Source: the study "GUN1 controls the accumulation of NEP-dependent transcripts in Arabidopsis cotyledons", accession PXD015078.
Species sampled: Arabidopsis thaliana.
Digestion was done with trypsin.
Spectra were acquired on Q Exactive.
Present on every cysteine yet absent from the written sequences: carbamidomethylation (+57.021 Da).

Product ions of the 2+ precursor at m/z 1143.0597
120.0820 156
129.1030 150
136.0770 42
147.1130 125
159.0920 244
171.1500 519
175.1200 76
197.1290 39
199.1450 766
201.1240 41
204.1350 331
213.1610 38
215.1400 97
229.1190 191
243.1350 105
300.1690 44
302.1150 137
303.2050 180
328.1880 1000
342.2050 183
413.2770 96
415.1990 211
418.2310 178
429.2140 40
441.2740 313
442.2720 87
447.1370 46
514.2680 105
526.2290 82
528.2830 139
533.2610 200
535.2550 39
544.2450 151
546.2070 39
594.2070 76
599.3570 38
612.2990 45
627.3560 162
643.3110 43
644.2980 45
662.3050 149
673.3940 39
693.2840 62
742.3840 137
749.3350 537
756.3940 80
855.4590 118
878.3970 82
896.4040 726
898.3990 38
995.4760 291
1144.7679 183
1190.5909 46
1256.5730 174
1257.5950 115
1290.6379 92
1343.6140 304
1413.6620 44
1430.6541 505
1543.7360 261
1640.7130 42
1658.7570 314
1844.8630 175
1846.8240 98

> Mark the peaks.
147.1130 (y1), 204.1350 (y2), 303.2050 (y3), 418.2310 (y4), 533.2610 (y5), 662.3050 (y6), 749.3350 (y7), 896.4040 (y8), 995.4760 (y9), 1256.5730 (y11), 1343.6140 (y12), 1430.6541 (y13), 1543.7360 (y14), 1658.7570 (y15), 1844.8630 (y16), 199.1450 (b2), 328.1880 (b3), 441.2740 (b4), 627.3560 (b5), 742.3840 (b6), 855.4590 (b7), 1290.6379 (b11), 129.1030 (y1-H2O), 644.2980 (y6-H2O), 878.3970 (y8-H2O), 171.1500 (a2), 413.2770 (a4), 599.3570 (a5), 201.1240 (int. LS), 215.1400 (int. EL-CO), 229.1190 (int. VE), 243.1350 (int. EL), 302.1150 (int. WD), 342.2050 (int. VEL), 415.1990 (int. LWD), 429.2140 (int. ELW), 447.1370 (int. SEDD), 528.2830 (int. VELW), 544.2450 (int. ELWD), 120.0820 (imm F), 159.0920 (imm W)

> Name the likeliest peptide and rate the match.
VVELWDLSSNFVFSEDDVGK (prob. 99%)

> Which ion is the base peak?
m/z 328.1880: b3, the first 3 residues (VVE), charge 1+.

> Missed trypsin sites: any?
No missed sites.

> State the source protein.
Ubiquitin-activating enzyme E1 1 (UBA1, P93028), residues 129 to 148; number of other genes with the same peptide: 2.